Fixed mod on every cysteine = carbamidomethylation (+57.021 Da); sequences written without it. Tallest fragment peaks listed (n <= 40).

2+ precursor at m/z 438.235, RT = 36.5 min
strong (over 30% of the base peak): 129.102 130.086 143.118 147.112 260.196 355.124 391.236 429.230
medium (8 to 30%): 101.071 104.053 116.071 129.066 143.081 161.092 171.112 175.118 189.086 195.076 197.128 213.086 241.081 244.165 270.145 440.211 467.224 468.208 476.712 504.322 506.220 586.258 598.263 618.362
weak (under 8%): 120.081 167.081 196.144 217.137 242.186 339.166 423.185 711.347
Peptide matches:
  QENLMLK | confident, 99%
Formula: C37H66N10O12S
Calculated mass: 874.4582 Da
Bonds covered: 5 of 6
Marked peaks:
mz,ion
101.07,a1
104.05,immonium M
129.10,y1-H2O
130.09,y1-NH3
147.11,y1
241.08,b2-NH3
242.19,y2-H2O
260.20,y2
355.12,b3-NH3
391.24,y3
429.23,precursor-H2O^2+
467.22,b4-H2O
468.21,b4-NH3
504.32,y4
598.26,b5-H2O
618.36,y5
711.35,b6-H2O

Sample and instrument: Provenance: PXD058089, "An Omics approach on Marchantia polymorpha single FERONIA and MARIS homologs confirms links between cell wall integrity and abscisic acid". The biological source of the sample is Marchantia polymorpha. Digestion: trypsin. Data were collected with HCD fragmentation on Q Exactive Plus.